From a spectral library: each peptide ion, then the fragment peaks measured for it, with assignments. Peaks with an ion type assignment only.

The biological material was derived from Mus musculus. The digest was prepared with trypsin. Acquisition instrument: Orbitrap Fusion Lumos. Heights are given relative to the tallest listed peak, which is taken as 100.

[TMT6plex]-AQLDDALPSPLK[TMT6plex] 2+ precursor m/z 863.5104
BEGIN PEAKS
183.149 ... 3 <int LP-CO>
185.092 ... 4 <int PS>
211.143 ... 2 <int LP>
230.170 ... 72 <cleaved tag>
273.212 ... 13 <a1+>
301.207 ... 29 <b1+>
302.098 ... 3 <int DDA>
376.276 ... 47 <y1+>
401.271 ... 13 <a2+>
429.265 ... 27 <b2+>
489.360 ... 4 <y2+>
514.355 ... 8 <a3+>
542.349 ... 12 <b3+>
568.399 ... 3 <y3-H2O+>
586.412 ... 69 <y3+>
657.377 ... 33 <b4+>
673.444 ... 13 <y4+>
752.484 ... 5 <y5-H2O+>
754.385 ... 4 <b5-H2O+>
770.497 ... 80 <y5+>
772.403 ... 100 <b5+>
815.445 ... 8 <a6+>
843.441 ... 62 <b6+>
883.581 ... 11 <y6+>
928.530 ... 17 <a7+>
938.509 ... 3 <b7-H2O+>
954.617 ... 11 <y7+>
956.524 ... 52 <b7+>
1053.574 ... 3 <b8+>
1069.646 ... 8 <y8+>
1112.618 ... 5 <a9+>
1122.602 ... 3 <b9-H2O+>
1140.609 ... 8 <b9+>
1184.670 ... 6 <y9+>
1350.745 ... 3 <b11+>
END PEAKS
Confidence: very strong, 99%

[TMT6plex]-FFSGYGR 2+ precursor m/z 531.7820
BEGIN PEAKS
112.087 ... 14 <imm R-NH3>
120.080 ... 16 <imm F>
136.075 ... 54 <imm Y>
158.092 ... 30 <y1-NH3+>
175.118 ... 52 <y1+>
215.114 ... 34 <y2-NH3+>
221.091 ... 7 <int GY>
230.170 ... 100 <cleaved tag>
232.140 ... 12 <y2+>
235.108 ... 5 <int FS>
274.118 ... 7 <int FSG-H2O>
292.129 ... 7 <int FSG>
349.243 ... 23 <a1+>
377.238 ... 40 <b1+>
378.177 ... 14 <y3-NH3+>
435.198 ... 9 <y4-NH3+>
452.225 ... 10 <y4+>
496.311 ... 9 <a2+>
522.231 ... 6 <y5-NH3+>
522.776 ... 12 <precursor-H2O++>
524.306 ... 23 <b2+>
539.257 ... 22 <y5+>
583.345 ... 7 <a3+>
611.339 ... 29 <b3+>
640.365 ... 5 <a4+>
650.351 ... 7 <b4-H2O+>
668.360 ... 84 <b4+>
669.299 ... 12 <y6-NH3+>
686.325 ... 40 <y6+>
803.428 ... 43 <a5+>
831.422 ... 19 <b5+>
888.449 ... 9 <b6+>
END PEAKS
Confidence: very strong, 99%

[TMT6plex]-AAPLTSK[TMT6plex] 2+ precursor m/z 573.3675
BEGIN PEAKS
183.149 ... 5 <int PL-CO>
211.144 ... 3 <int PL>
230.170 ... 100 <cleaved tag>
273.212 ... 38 <a1+>
301.207 ... 80 <b1+>
344.249 ... 31 <a2+>
372.244 ... 71 <b2+>
376.276 ... 26 <y1+>
463.307 ... 30 <y2+>
469.297 ... 5 <b3+>
554.386 ... 9 <a4+>
564.356 ... 45 <y3+>
582.381 ... 19 <b4+>
677.439 ... 15 <y4+>
683.429 ... 12 <b5+>
742.467 ... 3 <a6+>
770.463 ... 7 <b6+>
774.493 ... 99 <y5+>
845.530 ... 32 <y6+>
END PEAKS
Confidence: very strong, 99%

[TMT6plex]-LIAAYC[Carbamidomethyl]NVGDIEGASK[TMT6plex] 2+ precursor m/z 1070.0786
BEGIN PEAKS
136.076 ... 4 <imm Y>
230.170 ... 100 <cleaved tag>
275.081 ... 3 <int C[Carbamidomethyl]N>
315.259 ... 35 <a1+>
343.254 ... 72 <b1+>
376.276 ... 20 <y1+>
428.343 ... 14 <a2+>
456.338 ... 50 <b2+>
463.308 ... 17 <y2+>
499.380 ... 5 <a3+>
527.375 ... 52 <b3+>
534.344 ... 8 <y3+>
537.215 ... 3 <int YC[Carbamidomethyl]NV>
570.418 ... 6 <a4+>
591.367 ... 35 <y4+>
598.413 ... 37 <b4+>
720.409 ... 16 <y5+>
733.482 ... 7 <a5+>
761.477 ... 10 <b5+>
833.494 ... 18 <y6+>
893.514 ... 5 <a6+>
921.510 ... 8 <b6+>
948.519 ... 3 <y7+>
1005.543 ... 15 <y8+>
1035.550 ... 10 <b7+>
1134.620 ... 5 <b8+>
1306.669 ... 4 <b10+>
1361.667 ... 3 <y11-NH3+>
1378.675 ... 3 <y11+>
1612.794 ... 3 <y13+>
END PEAKS
Confidence: very strong, 99%